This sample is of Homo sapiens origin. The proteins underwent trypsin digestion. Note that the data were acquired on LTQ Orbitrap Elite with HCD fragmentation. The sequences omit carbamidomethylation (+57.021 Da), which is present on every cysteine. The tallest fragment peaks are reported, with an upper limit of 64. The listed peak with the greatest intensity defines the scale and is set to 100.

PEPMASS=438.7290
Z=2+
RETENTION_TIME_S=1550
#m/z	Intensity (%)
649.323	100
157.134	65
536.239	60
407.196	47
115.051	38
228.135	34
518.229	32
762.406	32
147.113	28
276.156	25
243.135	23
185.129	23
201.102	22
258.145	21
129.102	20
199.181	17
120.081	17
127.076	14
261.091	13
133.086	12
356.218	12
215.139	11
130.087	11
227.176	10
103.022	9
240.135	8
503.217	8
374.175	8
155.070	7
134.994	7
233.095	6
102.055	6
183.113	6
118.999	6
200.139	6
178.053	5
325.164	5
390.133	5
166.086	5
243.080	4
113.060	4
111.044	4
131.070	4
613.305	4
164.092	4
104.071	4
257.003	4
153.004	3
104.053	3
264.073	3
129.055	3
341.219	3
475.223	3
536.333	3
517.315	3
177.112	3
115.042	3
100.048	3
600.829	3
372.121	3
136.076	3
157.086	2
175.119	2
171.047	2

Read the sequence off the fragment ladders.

From precursor m/z 438.7290 and charge 2+, the neutral mass comes to 875.443 Da.

From a start of water plus a proton (19.018), the y ions read from the C-terminal end:
y1 147.113: +128.095 = K
y2 276.156: +129.043 = E
y3 407.196: +131.040 = M
y4 536.239: +129.043 = E
y5 649.323: +113.084 = L/I
y6 762.406: +113.083 = L/I
The gap from the last y ion to the whole peptide (MH+) is 114.04, which corresponds to maybe N, or G + G

Reading from the N-terminal end, the b series starts at a proton (1.007):
b 115.051: +114.044 = maybe N, or G + G
b 228.135: +113.084 = L/I
b 341.219: +113.084 = L/I

Together the steps give [gap 114.044]LLEMEK, with each open stretch written as its mass. Leu and Ile weigh the same, so both are written L.

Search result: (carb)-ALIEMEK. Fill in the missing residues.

Gap 114.044 -> (carb)-A (114.043)
Whole peptide: calculated 875.442 Da, measured 875.443.

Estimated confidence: 0.90
Fragment ions: imm(E) at 102.055; imm(M) at 104.053; b1 at 115.051; y1-18 at 129.102; y1-17 at 130.087; y1 at 147.113; int LI-28 at 199.181; a2 at 200.139; int IE-28 at 215.139; int LI at 227.176; b2 at 228.135; int EM-28 at 233.095; int EM-18 at 243.080; int IE at 243.135; y2-18 at 258.145; int EM at 261.091; y2 at 276.156; y5^2 at 325.164; b3 at 341.219; int LIE at 356.218; int EME-18 at 372.121; int IEM at 374.175; int EME at 390.133; y3 at 407.196; int IEME at 503.217; y4-18 at 518.229; y4 at 536.239; y5 at 649.323; y6 at 762.406